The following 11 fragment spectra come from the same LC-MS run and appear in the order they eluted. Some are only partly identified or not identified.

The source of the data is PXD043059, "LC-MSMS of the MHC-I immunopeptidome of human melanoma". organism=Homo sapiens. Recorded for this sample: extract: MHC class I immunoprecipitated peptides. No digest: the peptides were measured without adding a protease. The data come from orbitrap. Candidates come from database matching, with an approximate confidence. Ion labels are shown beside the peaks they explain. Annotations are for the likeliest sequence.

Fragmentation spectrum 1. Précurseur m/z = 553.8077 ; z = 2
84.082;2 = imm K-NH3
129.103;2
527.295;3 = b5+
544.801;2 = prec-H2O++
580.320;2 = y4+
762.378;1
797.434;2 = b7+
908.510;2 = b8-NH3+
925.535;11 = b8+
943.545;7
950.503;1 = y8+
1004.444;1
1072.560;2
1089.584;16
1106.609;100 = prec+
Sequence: RVGVDRNKY
Probability: 90%
Elemental formula: C47H79N17O14; Monoisotopic mass: 1105.5992 Da; Share of listed intensity explained: 81%; Residues the ladder does not order: V2-D5, R6-N7

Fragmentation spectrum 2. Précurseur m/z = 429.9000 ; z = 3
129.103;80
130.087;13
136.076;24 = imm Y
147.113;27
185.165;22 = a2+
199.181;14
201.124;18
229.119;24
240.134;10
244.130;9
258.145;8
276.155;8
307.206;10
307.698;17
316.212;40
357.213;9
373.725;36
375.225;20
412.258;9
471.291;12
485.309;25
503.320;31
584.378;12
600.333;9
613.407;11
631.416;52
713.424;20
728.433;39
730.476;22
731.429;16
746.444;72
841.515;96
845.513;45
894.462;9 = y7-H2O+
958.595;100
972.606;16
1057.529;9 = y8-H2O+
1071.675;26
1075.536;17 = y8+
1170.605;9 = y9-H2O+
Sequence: VLYQKHVHTY
Probability: 60%
Alternatives: KVVTGKDGQTGTP (prob. 5%)
Another sequence also explains some of the peaks.

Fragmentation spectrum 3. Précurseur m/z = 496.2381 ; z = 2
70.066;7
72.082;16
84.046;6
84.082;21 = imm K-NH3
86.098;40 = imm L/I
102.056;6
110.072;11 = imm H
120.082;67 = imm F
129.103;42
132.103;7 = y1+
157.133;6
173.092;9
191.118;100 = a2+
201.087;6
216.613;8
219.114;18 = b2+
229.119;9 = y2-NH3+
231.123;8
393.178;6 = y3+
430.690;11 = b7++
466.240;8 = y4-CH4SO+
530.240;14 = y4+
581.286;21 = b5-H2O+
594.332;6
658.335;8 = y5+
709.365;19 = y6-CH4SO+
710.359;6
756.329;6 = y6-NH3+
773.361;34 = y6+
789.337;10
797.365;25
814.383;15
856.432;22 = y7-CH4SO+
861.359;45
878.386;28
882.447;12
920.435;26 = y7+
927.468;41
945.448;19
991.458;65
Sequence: AFDKHM[Oxidation]NL
Probability: 99%
Elemental formula: C43H66N12O13S; Monoisotopic mass: 990.4593 Da; Share of listed intensity explained: 54%; Residues the ladder does not order: M6-N7

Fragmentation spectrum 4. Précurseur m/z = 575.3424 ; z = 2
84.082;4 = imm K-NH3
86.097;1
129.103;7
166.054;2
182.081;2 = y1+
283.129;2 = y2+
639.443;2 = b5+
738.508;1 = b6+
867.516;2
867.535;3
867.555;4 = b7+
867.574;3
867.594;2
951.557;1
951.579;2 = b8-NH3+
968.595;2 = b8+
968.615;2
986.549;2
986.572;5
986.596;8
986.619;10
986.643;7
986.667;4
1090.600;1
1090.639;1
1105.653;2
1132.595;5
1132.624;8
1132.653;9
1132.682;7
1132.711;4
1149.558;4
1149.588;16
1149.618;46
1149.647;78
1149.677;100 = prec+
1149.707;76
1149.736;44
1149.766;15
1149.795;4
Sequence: RVRVKVETY
Probability: 90%
Elemental formula: C51H88N16O14; Monoisotopic mass: 1148.6666 Da; Share of listed intensity explained: 24%; Residues the ladder does not order: R1-K5

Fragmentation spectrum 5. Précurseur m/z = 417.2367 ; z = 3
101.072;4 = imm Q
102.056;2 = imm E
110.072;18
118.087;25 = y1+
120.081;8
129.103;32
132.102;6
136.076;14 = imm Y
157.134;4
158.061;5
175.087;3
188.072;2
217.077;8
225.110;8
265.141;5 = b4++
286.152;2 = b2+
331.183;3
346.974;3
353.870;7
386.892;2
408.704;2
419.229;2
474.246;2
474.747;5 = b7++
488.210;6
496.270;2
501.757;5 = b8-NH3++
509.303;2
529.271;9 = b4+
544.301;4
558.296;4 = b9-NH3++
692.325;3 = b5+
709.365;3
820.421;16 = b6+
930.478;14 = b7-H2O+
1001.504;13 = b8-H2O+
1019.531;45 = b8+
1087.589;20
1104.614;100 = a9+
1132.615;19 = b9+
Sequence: REKDYKQALV
Probability: 99%
Elemental formula: C55H92N16O17; Monoisotopic mass: 1248.6826 Da; Share of listed intensity explained: 65%; Residues the ladder does not order: R1-E2, K3-D4

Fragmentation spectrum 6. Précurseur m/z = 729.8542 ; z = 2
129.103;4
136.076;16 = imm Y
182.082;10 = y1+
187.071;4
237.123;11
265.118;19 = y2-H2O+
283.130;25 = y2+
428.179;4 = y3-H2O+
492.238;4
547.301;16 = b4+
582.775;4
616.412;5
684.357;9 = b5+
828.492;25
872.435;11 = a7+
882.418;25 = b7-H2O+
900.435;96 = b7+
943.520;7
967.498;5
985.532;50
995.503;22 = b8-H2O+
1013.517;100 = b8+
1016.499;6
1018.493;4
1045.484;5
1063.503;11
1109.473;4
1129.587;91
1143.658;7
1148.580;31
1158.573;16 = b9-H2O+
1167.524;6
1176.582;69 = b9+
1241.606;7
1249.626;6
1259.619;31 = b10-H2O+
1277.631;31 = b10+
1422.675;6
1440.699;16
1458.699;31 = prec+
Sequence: KRFDHSEIYTY
Probability: 99%
Elemental formula: C67H95N17O20; Monoisotopic mass: 1457.6939 Da; Share of listed intensity explained: 63%; Residues the ladder does not order: K1-D4, S6-E7

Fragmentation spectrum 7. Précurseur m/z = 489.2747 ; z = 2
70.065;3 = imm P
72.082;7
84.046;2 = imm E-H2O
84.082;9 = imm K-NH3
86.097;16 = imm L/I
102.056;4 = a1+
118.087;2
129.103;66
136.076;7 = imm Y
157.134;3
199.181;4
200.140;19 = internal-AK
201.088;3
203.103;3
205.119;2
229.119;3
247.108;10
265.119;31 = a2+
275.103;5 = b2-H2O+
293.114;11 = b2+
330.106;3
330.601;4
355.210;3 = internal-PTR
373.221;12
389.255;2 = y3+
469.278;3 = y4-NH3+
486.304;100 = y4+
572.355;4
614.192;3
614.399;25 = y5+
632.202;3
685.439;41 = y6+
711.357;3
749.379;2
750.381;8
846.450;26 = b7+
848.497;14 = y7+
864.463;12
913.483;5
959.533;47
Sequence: EYAKPTRL
Probability: 99%
Elemental formula: C44H72N12O13; Monoisotopic mass: 976.5342 Da; Share of listed intensity explained: 61%; Residues the ladder does not order: T6-R7

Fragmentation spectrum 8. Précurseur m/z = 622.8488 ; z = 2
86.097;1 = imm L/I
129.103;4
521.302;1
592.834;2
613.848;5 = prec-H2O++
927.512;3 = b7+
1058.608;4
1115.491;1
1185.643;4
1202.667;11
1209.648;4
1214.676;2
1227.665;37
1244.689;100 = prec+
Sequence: RLEESRRLW
Probability: 60%

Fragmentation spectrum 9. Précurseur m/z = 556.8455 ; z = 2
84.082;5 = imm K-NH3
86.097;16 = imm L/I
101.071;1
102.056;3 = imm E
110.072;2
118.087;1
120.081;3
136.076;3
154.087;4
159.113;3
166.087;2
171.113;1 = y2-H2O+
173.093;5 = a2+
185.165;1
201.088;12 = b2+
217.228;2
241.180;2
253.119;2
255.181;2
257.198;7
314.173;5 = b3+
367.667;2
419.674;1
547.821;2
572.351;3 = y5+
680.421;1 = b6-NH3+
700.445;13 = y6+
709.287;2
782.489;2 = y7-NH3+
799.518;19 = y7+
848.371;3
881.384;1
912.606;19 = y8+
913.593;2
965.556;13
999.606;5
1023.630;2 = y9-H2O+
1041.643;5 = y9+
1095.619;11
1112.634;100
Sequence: AEIVKRLNGI
Probability: 99%
Elemental formula: C49H89N15O14; Monoisotopic mass: 1111.6713 Da; Share of listed intensity explained: 38%; Residues the ladder does not order: R6-I10

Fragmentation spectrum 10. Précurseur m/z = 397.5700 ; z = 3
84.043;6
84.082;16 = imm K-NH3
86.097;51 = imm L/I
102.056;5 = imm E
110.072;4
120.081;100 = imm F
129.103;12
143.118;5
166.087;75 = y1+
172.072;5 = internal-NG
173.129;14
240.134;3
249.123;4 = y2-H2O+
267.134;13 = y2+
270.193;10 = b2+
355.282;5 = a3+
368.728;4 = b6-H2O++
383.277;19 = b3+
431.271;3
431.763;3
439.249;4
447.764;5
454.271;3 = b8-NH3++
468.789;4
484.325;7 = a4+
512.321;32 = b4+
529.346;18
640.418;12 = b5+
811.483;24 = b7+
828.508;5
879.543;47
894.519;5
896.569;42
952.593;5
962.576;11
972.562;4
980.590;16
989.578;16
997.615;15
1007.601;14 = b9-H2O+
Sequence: RLLEKNGLTF
Probability: 99%
Elemental formula: C54H91N15O15; Monoisotopic mass: 1189.6819 Da; Share of listed intensity explained: 62%; Residues the ladder does not order: R1-L2, N6-G7

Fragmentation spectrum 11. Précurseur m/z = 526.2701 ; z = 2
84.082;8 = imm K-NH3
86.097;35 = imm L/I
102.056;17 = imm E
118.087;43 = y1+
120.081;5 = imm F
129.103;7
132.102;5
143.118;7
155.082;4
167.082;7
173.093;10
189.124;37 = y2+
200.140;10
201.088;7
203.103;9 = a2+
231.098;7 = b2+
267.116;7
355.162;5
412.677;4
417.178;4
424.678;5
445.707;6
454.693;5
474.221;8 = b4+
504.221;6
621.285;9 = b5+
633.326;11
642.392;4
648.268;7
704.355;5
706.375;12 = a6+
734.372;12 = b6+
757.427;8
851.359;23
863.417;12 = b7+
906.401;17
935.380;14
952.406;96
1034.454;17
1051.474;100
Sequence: TEKDFLEAV
Probability: 99%
Elemental formula: C47H74N10O17; Monoisotopic mass: 1050.5233 Da; Share of listed intensity explained: 35%; Residues the ladder does not order: T1-E2, K3-D4